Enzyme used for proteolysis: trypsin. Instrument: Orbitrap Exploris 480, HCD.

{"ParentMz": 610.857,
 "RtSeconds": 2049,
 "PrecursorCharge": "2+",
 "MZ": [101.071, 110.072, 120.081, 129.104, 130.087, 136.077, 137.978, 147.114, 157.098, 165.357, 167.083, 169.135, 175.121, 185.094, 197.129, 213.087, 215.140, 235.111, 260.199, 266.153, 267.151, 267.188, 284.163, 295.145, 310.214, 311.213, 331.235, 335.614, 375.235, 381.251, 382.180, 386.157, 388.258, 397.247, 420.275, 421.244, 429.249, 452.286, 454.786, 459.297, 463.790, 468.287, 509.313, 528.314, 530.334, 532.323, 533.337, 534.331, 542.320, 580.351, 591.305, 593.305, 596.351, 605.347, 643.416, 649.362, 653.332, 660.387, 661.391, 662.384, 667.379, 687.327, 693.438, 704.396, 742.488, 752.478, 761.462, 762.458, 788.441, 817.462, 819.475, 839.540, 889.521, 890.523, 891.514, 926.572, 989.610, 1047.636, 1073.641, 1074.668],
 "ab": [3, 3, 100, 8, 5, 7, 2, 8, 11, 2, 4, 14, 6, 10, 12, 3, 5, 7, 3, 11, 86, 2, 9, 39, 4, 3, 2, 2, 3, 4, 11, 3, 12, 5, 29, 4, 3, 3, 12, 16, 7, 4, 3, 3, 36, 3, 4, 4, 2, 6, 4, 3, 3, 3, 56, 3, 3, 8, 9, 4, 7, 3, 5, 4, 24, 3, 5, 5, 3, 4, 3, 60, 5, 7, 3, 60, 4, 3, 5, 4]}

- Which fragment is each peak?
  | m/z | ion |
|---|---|
| 120.081 | F immonium |
| 129.104 | y1-H2O+ |
| 130.087 | y1-NH3+ |
| 147.114 | y1+ |
| 157.098 | int. SP-CO |
| 167.083 | int. SP-H2O |
| 169.135 | int. PV-CO |
| 185.094 | int. SP |
| 197.129 | int. PV |
| 235.111 | int. FS |
| 260.199 | y2+ |
| 266.153 | int. SPV-H2O |
| 267.151 | a2+ |
| 284.163 | int. SPV |
| 295.145 | b2+ |
| 310.214 | int. PVI |
| 331.235 | y3+ |
| 381.251 | int. PVIA |
| 382.180 | b3+ |
| 388.258 | y4+ |
| 397.247 | int. SPVI |
| 420.275 | y9++ |
| 454.786 | y10-H2O++ |
| 459.297 | y5+ |
| 463.790 | y10++ |
| 509.313 | int. PVIAAG |
| 528.314 | y11-H2O++ |
| 530.334 | y6+ |
| 643.416 | y7+ |
| 742.488 | y8+ |
| 839.540 | y9+ |
| 926.572 | y10+ |
| 1073.641 | y11+ |

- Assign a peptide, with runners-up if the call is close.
  FFSPVIAAGALK [99%]

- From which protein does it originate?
  phosphoglycolate phosphatase (C3Y92_10445, A0A4V0YQV5, Solidesulfovibrio carbinolicus), residues 137 to 148.